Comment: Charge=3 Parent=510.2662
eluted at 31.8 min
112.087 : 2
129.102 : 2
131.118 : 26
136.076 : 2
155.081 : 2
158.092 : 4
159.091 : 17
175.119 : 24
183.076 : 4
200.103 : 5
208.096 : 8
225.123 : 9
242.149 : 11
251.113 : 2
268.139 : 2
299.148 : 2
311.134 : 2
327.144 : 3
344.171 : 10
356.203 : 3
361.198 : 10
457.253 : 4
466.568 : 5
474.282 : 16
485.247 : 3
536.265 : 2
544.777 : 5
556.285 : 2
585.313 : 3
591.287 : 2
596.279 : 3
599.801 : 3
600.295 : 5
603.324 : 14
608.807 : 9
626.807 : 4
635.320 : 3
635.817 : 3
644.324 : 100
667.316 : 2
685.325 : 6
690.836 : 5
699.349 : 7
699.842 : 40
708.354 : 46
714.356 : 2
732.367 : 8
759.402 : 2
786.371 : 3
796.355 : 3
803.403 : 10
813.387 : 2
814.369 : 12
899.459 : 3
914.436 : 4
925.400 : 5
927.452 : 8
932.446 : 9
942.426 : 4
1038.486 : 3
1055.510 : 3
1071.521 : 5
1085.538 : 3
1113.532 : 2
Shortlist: {"LQAQREAEELWR": "high"}
PTMs: none
Error: -1.7 ppm
Explained intensity: 76%
Order taken from the database: none
Assignments:
y1: 175.119
y2: 361.198
y3: 474.282
y4: 603.324
y5: 732.367
y6: 803.403
y7: 932.446
y8^2+: 544.777
y9^2+: 608.807
y10^2+: 644.324
y11^2+: 708.354
b2: 242.149
b9: 1055.510
y1-NH3: 158.092
y2-NH3: 344.171
y3-NH3: 457.253
y4-H2O: 585.313
y5-H2O: 714.356
y6-NH3: 786.371
y7-H2O: 914.436
y8-NH3: 1071.521
y8-NH3^2+: 536.265
y9-H2O^2+: 599.801
y9-NH3^2+: 600.295
y10-H2O^2+: 635.320
y10-NH3^2+: 635.817
y11-H2O^2+: 699.349
y11-NH3^2+: 699.842
b2-NH3: 225.123
b9-NH3: 1038.486
int. QA: 200.103
int. AQR: 356.203
int. AQRE: 485.247
immonium R-NH3: 112.087
immonium W: 159.091

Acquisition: Precursors were fragmented using HCD. Source: synthetic peptides.